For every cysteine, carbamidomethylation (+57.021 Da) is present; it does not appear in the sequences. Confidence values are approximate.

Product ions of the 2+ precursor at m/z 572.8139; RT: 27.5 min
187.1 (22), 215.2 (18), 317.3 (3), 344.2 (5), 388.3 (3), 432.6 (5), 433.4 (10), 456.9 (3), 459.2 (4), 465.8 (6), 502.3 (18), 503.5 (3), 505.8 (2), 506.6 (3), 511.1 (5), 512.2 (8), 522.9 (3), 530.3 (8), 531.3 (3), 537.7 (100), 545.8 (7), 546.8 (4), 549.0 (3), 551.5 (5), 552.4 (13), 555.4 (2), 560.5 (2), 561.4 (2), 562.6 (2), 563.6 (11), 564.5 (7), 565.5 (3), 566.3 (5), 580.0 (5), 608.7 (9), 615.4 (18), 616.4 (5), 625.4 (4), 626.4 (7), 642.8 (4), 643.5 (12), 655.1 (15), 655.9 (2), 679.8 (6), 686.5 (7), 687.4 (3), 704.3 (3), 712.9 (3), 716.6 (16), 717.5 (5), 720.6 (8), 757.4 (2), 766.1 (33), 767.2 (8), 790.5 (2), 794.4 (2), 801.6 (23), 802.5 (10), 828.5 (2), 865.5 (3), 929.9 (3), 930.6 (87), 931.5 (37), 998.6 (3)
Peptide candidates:
#1 TIEDAINAGLK, very high, 99%
Modifications: none
Formula: C49H85N13O18
Monoisotopic mass: 1143.6136 Da
Error: -0.3 ppm
Protein match: RNA-binding protein KhpB (khpB, A0A0U2MJF5)
Protein positions: 11-21
Taxon: Eubacterium limosum
Order not shown by the fragments: T1-I2, G9-L10
Peak annotations: 930.6 (y9) | 931.5 (y9 iso1) | 801.6 (y8) | 187.1 (a2) | 215.2 (b2) | 502.3 (y5) | 615.4 (y6) | 643.5 (b6) | 563.6 (p-H2O 2+) | 802.5 (y8 iso1) | 512.2 (b5-H2O) | 530.3 (b5) | 686.5 (y7) | 465.8 (y9 2+) | 344.2 (b3) | 616.4 (y6 iso1) | 625.4 (b6-H2O) | 459.2 (b4) | 503.5 (y5 iso1) | 388.3 (y4) | 998.6 (b10) | 317.3 (y3) | 687.4 (y7 iso1) | 531.3 (b5 iso1) | 757.4 (b7) | 828.5 (b8)

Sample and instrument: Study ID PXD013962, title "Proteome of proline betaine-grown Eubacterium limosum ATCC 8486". Sample origin: Eubacterium limosum. Sample details: strain: ATCC 8486; material: cells; medium: defined medium with 50 mM proline betaine; treatment: growth substrate proline betaine. Digestion: trypsin. Acquisition instrument: Orbitrap Fusion. Fragment masses are of low resolution, good to about 0.5 m/z.